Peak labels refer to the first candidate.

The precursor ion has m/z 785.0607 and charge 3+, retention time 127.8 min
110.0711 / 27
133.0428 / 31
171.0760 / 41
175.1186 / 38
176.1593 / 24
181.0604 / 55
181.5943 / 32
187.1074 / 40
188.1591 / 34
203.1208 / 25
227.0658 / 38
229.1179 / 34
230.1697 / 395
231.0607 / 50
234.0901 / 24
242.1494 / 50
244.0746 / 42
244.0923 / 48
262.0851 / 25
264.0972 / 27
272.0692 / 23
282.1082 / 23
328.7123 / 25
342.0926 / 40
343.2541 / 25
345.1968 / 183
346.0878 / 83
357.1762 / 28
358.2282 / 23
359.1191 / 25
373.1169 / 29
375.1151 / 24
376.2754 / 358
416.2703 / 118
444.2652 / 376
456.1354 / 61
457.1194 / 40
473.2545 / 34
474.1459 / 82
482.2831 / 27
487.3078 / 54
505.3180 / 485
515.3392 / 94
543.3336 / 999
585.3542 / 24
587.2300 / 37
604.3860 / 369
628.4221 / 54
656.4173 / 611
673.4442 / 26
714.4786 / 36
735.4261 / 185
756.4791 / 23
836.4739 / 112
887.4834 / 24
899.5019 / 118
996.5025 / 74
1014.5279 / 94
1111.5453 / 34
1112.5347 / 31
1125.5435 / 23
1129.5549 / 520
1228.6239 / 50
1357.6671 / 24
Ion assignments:
376.28 y1+
505.32 y2+
604.39 y3+
735.43 y4+
836.47 y5+
996.50 y6+
1125.54 y7+
345.20 b1+
444.27 b2+
543.33 b3+
656.42 b4+
899.50 b6+
1014.53 b7+
1129.55 b8+
1228.62 b9+
1357.67 b10+
487.31 y2-H2O+
1111.55 b8-H2O+
1112.53 b8-NH3+
416.27 a2+
515.34 a3+
628.42 a4+
229.12 internal VE
231.06 internal DD
234.09 internal C(+57.02)T-CO
242.15 internal IQ
244.07 internal C(+57.02)T-H2O
244.09 internal QD
262.09 internal C(+57.02)T
346.09 internal DDD
357.18 internal IQD
359.12 internal QDD
474.15 internal QDDD
133.04 immonium C(cam)
230.17 tag ion
Peptide: (+229.16)-DVVIQDDDVEC(+57.02)TMVEK(+229.16) (high, 99%)
Modified residues: a TMT 6/10/11-plex tag on the N-terminus, carbamidomethylation on C11 and a TMT 6/10/11-plex tag on K16; Formula: C93[13C]8H167N21[15N]2O36S2; Intensity explained: 86%; Bond coverage: 14 of 15; Precursor neutral mass: 2352.160 Da

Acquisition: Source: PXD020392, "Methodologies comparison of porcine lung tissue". Taxon: Sus scrofa domesticus. Lung proteins extracted by boiling in SDS/NP-40 lysis buffer, BCA and in-gel quantitation, TMT 11-plex labelling, peptide fractionation, Orbitrap LC-MS with MS2, SPS-MS3 or RTS-MS3 acquisition. Sample details: material: lung tissue; tmt mix: control and hydrogen sulfide inhalation lung samples; fraction: fraction 4. Enzyme used for proteolysis: trypsin. For these measurements the instrument was Orbitrap Fusion Lumos and fragmentation was done by HCD.